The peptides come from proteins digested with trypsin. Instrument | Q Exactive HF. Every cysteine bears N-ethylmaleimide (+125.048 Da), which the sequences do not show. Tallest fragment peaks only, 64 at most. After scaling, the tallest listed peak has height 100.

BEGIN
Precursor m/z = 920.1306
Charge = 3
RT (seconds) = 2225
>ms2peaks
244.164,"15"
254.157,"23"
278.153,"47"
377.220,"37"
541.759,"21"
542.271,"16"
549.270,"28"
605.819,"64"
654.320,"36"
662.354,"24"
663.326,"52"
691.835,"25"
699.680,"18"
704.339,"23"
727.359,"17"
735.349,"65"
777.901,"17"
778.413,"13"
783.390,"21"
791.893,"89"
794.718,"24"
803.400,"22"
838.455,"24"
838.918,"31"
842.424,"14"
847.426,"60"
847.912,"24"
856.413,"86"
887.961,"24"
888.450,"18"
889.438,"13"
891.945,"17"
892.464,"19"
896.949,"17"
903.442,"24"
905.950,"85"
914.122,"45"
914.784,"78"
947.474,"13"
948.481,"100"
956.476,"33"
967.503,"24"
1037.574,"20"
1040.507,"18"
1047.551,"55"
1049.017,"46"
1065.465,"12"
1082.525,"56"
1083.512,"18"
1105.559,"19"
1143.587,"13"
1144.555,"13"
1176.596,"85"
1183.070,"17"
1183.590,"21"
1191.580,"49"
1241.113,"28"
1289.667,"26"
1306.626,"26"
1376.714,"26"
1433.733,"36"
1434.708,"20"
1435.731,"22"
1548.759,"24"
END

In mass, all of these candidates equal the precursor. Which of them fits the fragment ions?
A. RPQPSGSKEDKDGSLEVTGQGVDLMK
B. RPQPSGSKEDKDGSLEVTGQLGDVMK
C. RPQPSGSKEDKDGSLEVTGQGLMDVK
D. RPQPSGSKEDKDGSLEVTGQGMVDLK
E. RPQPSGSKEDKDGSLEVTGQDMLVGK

B = RPQPSGSKEDKDGSLEVTGQLGDVMK.

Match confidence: 0.98
Interpreted peaks: 254.16 -> b2, 278.15 -> y2, 377.22 -> y3, 541.76 -> b10++, 549.27 -> y5, 605.82 -> b11++, 654.32 -> b12-H2O++, 662.35 -> y6, 663.33 -> b12++, 691.84 -> b13++, 735.35 -> b14++, 783.39 -> b15-NH3++, 791.89 -> b15++, 838.46 -> b8, 838.92 -> y16++, 847.43 -> y8, 847.91 -> b16-NH3++, 856.41 -> b16++, 896.95 -> b17-H2O++, 905.95 -> b17++, 914.12 -> prec-H2O+++, 947.47 -> b18-H2O++, 948.48 -> y9, 956.48 -> b18++, 967.50 -> b9, 1040.51 -> b20-NH3++, 1047.55 -> y10, 1049.02 -> b20++, 1082.53 -> b10, 1105.56 -> b21++, 1176.60 -> y11, 1183.07 -> b23-NH3++, 1191.58 -> b23++, 1241.11 -> b24++, 1289.67 -> y12, 1306.63 -> b25++, 1376.71 -> y13, 1433.73 -> y14, 1548.76 -> y15